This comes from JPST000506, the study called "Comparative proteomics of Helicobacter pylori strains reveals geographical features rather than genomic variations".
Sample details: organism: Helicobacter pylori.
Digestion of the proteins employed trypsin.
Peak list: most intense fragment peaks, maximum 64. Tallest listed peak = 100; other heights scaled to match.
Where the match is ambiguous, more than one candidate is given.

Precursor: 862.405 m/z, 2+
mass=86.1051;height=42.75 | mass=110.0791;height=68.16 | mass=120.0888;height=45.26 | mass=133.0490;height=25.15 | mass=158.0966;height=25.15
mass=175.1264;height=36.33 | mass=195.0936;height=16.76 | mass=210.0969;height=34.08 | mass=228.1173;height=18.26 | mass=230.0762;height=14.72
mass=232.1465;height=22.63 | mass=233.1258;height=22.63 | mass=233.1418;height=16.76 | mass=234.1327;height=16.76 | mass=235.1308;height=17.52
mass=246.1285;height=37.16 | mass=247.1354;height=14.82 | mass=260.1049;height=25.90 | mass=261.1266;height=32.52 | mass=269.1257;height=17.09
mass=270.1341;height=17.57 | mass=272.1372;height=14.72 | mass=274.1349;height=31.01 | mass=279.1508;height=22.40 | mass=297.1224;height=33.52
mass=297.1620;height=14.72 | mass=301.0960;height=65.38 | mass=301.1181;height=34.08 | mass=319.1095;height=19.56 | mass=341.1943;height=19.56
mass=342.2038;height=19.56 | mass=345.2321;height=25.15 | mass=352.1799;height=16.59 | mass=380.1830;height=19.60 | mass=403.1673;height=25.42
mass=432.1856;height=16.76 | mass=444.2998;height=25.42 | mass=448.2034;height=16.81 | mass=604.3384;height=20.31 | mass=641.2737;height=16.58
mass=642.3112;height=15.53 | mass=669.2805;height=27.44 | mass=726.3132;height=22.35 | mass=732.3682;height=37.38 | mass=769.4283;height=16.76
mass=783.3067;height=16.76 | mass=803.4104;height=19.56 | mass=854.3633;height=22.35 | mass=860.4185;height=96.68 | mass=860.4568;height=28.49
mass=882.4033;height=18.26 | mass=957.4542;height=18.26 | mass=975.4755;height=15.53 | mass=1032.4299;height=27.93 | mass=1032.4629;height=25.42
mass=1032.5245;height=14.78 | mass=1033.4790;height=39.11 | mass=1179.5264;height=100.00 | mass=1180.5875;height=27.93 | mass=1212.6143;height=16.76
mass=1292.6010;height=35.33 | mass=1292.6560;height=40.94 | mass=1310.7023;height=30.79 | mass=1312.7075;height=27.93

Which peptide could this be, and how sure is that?
GTC[Carbamidomethyl]ILFGDGAGAC[Carbamidomethyl]VIGR (high)

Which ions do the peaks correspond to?
158.10: y1-NH3, 175.13: y1, 230.08: GDG internal, 232.15: y2, 301.10: b3-H2O, 301.12: GDGA internal, 319.11: b3, 345.23: y3, 432.19: b4, 444.30: y4, 604.34: y5, 732.37: y7, 803.41: y8, 860.46: y9, 957.45: y10-H2O, 975.48: y10, 1032.46: y11, 1179.53: y12, 1292.66: y13

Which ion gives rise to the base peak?
m/z 1179.5264 is labelled y12, which refers to the last 12 residues (FGDGAGACVIGR), charge 1+.

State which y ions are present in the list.
y1, y2, y3, y4, y5, y7, y8, y9, y10, y11, y12 and y13.

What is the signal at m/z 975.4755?
m/z 975.4755 corresponds to y10, i.e. the last 10 residues (DGAGACVIGR), charge 1+.

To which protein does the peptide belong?
Beta-ketoacyl-[acyl-carrier-protein] synthase III (fabH, O24994, Helicobacter pylori), residues 155 to 171.